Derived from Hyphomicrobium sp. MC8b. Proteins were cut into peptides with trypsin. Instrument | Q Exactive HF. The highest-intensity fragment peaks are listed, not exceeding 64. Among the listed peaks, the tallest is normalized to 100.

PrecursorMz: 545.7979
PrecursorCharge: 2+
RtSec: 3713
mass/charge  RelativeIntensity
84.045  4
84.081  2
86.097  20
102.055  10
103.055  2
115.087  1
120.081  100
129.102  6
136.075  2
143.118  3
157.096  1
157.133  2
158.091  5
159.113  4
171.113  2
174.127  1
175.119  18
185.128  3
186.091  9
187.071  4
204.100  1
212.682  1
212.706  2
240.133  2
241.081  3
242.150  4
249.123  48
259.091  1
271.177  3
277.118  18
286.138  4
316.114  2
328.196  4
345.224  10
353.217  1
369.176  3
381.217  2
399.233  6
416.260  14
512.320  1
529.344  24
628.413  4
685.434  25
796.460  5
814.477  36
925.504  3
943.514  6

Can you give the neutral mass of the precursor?
Using (m/z − 1.00728) × 2, the mass is 1089.581 Da.

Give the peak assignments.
[(175.119, "y1"), (345.224, "y3"), (416.260, "y4"), (529.344, "y5"), (628.413, "y6"), (685.434, "y7"), (814.477, "y8"), (943.514, "y9"), (277.118, "b2"), (158.091, "y1-17"), (271.177, "y2-17"), (328.196, "y3-17"), (399.233, "y4-17"), (512.320, "y5-17"), (925.504, "y9-18"), (249.123, "a2"), (129.102, "int. GV-28"), (143.118, "int. GL-28"), (157.096, "int. GV"), (157.133, "int. LA-28"), (171.113, "int. GL"), (185.128, "int. LA"), (187.071, "int. Q(+0.98)G"), (241.081, "int. EQ(+0.98)-18"), (242.150, "int. LAG"), (259.091, "int. EQ(+0.98)"), (286.138, "int. Q(+0.98)GV"), (316.114, "int. EQ(+0.98)G"), (84.045, "Imm-E-18"), (86.097, "Imm-L/I"), (102.055, "Imm-E"), (120.081, "Imm-F")]

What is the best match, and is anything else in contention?
FEQ(+0.98)GVLAGLR
Probability correct: 0.99

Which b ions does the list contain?
b2.

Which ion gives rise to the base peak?
At m/z 120.081 the ion is Imm-F, which denotes the immonium ion of phenylalanine.

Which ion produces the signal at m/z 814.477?
mz=814.477; ion=y8; description=the last 8 residues (QGVLAGLR), charge 1+